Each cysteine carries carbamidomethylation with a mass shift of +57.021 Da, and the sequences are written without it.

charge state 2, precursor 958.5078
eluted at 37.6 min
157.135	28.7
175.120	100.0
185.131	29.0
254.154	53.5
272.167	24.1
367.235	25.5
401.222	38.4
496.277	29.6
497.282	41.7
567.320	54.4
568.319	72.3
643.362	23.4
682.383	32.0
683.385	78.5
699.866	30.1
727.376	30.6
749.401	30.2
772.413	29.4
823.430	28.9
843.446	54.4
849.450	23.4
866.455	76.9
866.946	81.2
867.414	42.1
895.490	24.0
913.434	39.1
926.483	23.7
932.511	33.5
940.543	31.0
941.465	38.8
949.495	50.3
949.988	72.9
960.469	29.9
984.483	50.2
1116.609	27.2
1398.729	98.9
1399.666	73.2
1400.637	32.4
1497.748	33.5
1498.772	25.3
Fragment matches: 157.135: a2, 175.120: y1, 185.131: b2, 254.154: b3-H2O, 401.222: b4-H2O, 699.866: y12 2+, 727.376: y5, 749.401: y13 2+, 866.455: y15 2+, 913.434: y7, 932.511: b9, 949.495: p-H2O 2+, 949.988: p-NH3 2+, 984.483: y8, 1398.729: y12, 1497.748: y13
Peptide candidates:
1. AISFVGSNK(me2)AGEYIFER, 0.35

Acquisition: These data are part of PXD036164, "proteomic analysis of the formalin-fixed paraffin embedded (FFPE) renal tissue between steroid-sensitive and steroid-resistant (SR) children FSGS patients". The biological source of the sample is Homo sapiens. Sample conditions: material: kidney biopsy, formalin-fixed paraffin-embedded; clinical group: focal segmental glomerulosclerosis (children). Proteolysis: trypsin. Which instrument and fragmentation? Q Exactive HF and HCD.